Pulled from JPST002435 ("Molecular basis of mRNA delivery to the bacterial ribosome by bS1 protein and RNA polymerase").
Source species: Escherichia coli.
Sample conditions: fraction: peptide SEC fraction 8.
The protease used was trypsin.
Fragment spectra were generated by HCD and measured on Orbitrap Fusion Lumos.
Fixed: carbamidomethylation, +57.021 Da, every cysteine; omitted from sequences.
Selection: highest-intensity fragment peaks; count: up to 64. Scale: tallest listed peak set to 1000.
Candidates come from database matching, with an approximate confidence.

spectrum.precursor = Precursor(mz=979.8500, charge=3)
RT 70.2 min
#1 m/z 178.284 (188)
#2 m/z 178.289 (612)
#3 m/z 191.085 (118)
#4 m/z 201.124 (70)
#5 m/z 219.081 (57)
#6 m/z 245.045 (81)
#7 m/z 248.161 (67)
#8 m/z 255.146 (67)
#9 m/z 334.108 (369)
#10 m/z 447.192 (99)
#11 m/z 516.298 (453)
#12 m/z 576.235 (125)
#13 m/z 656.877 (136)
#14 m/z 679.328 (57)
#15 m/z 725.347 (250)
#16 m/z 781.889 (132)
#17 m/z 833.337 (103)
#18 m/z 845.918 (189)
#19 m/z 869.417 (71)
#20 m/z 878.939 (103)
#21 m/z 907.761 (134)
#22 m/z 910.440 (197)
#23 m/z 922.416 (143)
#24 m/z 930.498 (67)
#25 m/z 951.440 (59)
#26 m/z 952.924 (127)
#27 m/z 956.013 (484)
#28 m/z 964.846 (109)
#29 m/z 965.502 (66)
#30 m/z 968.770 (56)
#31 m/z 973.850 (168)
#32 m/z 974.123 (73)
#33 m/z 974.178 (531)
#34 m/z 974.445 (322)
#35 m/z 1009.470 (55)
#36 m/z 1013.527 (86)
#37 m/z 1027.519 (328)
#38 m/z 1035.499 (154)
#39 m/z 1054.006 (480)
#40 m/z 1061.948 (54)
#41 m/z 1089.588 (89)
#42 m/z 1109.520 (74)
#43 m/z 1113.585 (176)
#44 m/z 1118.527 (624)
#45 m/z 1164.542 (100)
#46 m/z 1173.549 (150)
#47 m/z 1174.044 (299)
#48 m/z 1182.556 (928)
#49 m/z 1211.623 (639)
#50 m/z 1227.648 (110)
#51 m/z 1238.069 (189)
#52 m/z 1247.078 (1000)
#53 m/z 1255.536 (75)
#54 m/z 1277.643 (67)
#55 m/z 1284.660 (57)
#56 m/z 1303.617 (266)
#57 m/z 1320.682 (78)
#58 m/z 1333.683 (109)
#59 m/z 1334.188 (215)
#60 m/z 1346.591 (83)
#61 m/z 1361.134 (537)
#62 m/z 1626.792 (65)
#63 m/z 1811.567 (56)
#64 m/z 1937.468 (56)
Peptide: VNRDNISLDLGNNAEAVILREDMLPR
Est. probability: 0.90
PTMs: none; Chemical formula: C123H209N39O42S; Theoretical neutral mass: 2936.5138 Da; Cleavages seen: 8 of 25; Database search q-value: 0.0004; Precursor neutral mass: 2936.528 Da
Peak labels: 516.30 = y4; 656.88 = y11^2+; 956.01 = y17^2+; 1013.53 = y18^2+; 1113.59 = y20^2+; 1284.66 = y23^2+; 1027.52 = b9; 1089.59 = b20^2+; 1211.62 = b22^2+; 1333.68 = b24^2+; 255.15 = y2-NH3; 973.85 = prec-H2O^3+; 974.18 = prec-NH3^3+; 1334.19 = b24^2+ isotope